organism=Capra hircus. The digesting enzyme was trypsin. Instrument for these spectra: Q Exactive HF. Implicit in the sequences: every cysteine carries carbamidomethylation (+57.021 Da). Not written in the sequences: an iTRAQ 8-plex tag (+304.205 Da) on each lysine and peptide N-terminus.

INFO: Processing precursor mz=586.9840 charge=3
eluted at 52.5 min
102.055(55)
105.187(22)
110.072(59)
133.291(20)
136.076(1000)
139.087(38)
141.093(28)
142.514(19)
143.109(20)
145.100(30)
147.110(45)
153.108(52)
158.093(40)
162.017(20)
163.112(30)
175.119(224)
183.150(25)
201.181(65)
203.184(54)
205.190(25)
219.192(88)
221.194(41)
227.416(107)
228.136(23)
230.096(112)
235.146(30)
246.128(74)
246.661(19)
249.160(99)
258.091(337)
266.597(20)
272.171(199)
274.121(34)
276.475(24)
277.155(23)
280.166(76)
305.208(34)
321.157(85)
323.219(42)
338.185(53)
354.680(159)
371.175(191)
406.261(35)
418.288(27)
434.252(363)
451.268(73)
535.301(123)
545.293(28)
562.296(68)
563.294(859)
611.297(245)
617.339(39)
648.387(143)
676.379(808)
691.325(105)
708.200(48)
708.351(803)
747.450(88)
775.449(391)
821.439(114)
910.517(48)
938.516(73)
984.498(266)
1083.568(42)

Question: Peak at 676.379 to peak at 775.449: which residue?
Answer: Gap of 99.070 observed, consistent with residue mass 99.068 for valine (V).

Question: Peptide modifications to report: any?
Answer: No modification to report.

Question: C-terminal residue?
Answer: Arginine, symbol R.

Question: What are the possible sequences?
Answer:
  EELVYLPCIYR (0.99)

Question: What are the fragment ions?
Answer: imm. E at 102.06; imm. Y at 136.08; y1-NH3 at 158.09; y1 at 175.12; int PC-CO at 230.10; int CI-CO at 246.13; int YL-CO at 249.16; int PC at 258.09; int CI at 274.12; int YL at 277.16; y2-NH3 at 321.16; y2 at 338.19; y5(2+) at 354.68; int LPC at 371.18; a1 at 406.26; b1 at 434.25; y3 at 451.27; a2 at 535.30; b2-H2O at 545.29; b2 at 563.29; y4 at 611.30; a3 at 648.39; b3 at 676.38; y5-NH3 at 691.33; y5 at 708.35; b4 at 775.45; y6 at 821.44; a5 at 910.52; b5 at 938.52; y7 at 984.50; y8 at 1083.57

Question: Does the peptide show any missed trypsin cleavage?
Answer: No missed sites.

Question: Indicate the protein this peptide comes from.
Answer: Methanethiol oxidase (A0A8C2QRU5), residues 118 to 128 (not unique: other genes encoding it, 4).

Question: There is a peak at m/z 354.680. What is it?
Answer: The m/z 354.680 peak is y5(2+), meaning the last 5 residues (PCIYR), charge 2+.

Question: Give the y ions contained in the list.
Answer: y1, y2, y3, y4, y5, y6, y7 and y8.